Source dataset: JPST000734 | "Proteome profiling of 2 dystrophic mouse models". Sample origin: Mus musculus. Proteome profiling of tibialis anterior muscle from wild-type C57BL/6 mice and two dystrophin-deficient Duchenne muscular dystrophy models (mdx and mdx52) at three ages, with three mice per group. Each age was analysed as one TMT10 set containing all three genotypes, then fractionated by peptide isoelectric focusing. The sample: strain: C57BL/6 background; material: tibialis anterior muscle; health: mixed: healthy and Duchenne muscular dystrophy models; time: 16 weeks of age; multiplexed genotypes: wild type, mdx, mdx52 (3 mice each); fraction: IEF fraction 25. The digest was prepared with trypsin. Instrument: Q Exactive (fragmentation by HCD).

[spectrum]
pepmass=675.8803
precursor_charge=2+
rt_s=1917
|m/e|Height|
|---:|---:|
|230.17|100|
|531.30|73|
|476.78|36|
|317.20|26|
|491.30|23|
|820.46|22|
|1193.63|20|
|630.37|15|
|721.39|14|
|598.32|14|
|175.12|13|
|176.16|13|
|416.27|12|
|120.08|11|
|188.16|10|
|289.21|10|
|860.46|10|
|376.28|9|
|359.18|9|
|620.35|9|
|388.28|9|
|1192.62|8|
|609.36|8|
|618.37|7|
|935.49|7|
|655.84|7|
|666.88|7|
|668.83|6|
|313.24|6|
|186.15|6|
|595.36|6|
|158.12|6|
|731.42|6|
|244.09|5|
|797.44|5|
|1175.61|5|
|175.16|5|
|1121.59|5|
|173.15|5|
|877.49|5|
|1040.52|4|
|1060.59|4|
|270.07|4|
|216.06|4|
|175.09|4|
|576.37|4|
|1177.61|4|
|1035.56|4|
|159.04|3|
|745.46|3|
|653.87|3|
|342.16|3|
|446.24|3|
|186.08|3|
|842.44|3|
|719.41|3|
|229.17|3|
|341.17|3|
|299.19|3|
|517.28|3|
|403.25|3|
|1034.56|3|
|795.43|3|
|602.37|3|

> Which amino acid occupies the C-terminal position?
Residue: aspartate (D).

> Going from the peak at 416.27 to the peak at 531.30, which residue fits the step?
They sit 115.03 apart, and that matches aspartate (D) (residue mass 115.03).

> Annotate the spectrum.
491.30,y2 +K(tmt)D
620.35,y3 +E
721.39,y4 +T
820.46,y5 +V
935.49,y6 +D
1034.56,y7 +V
317.20,b1 +(tmt)-S
416.27,b2 +V
531.30,b3 +D
630.37,b4 +V
731.42,b5 +T
860.46,b6 +E
609.36,b7 2+ +K(tmt)
842.44,b6-H2O
289.21,a1
388.28,a2
602.37,a4
666.88,parent-H2O 2+
230.17,tag ion
1035.56,y7 M+1

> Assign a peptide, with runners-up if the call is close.
1. (tmt)-SVDVTEK(tmt)D	99%

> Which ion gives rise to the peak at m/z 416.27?
The peak at m/z 416.27 is assigned to b2, which represents the first 2 residues (SV), charge 1+.